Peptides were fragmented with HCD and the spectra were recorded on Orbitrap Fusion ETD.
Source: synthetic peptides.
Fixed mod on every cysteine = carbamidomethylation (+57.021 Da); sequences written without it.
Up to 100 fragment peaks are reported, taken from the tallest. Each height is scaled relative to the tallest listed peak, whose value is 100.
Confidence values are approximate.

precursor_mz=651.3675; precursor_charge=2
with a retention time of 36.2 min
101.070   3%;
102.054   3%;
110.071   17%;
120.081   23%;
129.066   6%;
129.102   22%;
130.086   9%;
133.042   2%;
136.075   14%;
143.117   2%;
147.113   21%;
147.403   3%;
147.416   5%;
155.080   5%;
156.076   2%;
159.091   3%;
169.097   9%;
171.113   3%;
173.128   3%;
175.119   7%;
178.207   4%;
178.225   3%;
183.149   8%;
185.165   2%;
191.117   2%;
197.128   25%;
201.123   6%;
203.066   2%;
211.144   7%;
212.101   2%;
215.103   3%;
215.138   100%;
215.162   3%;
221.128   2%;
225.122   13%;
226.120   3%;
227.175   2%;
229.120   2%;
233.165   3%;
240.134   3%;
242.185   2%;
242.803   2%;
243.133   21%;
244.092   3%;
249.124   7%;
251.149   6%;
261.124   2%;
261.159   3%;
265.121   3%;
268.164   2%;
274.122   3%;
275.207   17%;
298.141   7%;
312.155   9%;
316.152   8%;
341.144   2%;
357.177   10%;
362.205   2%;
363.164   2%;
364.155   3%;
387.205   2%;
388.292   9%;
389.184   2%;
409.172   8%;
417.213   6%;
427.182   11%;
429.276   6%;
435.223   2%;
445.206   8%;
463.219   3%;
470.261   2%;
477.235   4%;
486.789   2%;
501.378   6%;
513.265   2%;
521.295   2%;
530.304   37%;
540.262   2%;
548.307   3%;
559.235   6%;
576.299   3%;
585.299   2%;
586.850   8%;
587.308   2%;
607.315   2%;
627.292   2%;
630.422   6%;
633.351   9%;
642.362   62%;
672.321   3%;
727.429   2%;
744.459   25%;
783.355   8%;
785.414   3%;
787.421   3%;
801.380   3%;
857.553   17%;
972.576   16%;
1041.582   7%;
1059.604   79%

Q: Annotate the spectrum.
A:
147.113 y1 +K
275.207 y2 +K
388.292 y3 +L
501.378 y4 +L
630.422 y5 +E
744.459 y6 +N
857.553 y7 +L
429.276 y7^2+
972.576 y8 +D
486.789 y8^2+
1059.604 y9 +S
530.304 y9^2+
586.850 y10^2+ +I
243.133 b2 +EI
672.321 b6
801.380 b7 +E
129.102 y1-18
130.086 y1-17
727.429 y6-17
1041.582 y9-18
521.295 y9-18^2+
225.122 b2-18
312.155 b3-18
427.182 b4-18
540.262 b5-18
783.355 b7-18
102.054 a1
215.138 a2
642.362 precursor-18^2+
173.128 IS-28 internal
201.123 IS internal
203.066 SD internal
227.175 LL internal
229.120 DL internal
242.185 LK internal
244.092 NE internal
298.141 ISD-18 internal
316.152 ISD internal
357.177 LNE internal
470.261 LNEL internal

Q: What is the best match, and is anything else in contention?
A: EISDLNELLKK
Reliability: firm, 99%
Not ruled out: none

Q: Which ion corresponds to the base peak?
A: The peak at m/z 215.138 is the ion a2, which here means the first 2 residues (EI), charge 1+, minus CO.

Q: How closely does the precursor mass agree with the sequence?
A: Calculation gives m/z 651.3692, hence an error of -2.6 ppm.

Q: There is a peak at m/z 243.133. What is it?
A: The signal at m/z 243.133 corresponds to b2, namely the first 2 residues (EI), charge 1+.